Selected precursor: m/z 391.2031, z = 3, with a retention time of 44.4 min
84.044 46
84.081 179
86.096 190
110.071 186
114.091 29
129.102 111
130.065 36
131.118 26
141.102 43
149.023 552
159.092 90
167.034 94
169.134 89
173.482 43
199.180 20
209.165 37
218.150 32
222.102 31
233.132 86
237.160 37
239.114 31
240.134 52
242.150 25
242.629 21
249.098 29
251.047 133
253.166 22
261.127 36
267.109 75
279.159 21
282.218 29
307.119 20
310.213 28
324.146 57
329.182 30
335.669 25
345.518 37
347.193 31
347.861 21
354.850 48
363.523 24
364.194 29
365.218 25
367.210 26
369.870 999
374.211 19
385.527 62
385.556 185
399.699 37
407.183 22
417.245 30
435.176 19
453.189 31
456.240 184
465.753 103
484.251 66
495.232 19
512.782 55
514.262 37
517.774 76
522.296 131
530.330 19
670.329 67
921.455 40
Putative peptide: M[Oxidation]LLQWHEKA
Confidence: 99%
Elemental formula: C53H82N14O14S; Calculated mass: 1170.5856 Da; Cleavages seen: 7 of 8; Source protein: Actin-related protein 2/3 complex subunit 5 (ARPC5, O15511); Location: 124-132; Order not fixed by the main ion series: K8-A9
Ion assignments:
mz,ion
218.150,y(2)
347.193,y(3)
484.251,y(4)
242.629,y(4)(2+)
670.329,y(5)
335.669,y(5)(2+)
399.699,y(6)(2+)
456.240,y(7)(2+)
512.782,y(8)(2+)
261.127,b(2)
374.211,b(3)
329.182,y(3)-H2O
310.213,b(3)-CH4SO
233.132,a(2)
369.870,p-CH4SO(3+)
385.527,p-NH3(3+)
435.176,internal WHE-H2O
453.189,internal WHE
84.044,imm(E-H2O)
84.081,imm(K-NH3)
86.096,imm(L/I)
110.071,imm(H)
159.092,imm(W)

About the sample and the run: The sample analysed here came from Homo sapiens. There was no protease digestion in this experiment. MS instrument: Orbitrap Fusion | fragmentation: HCD.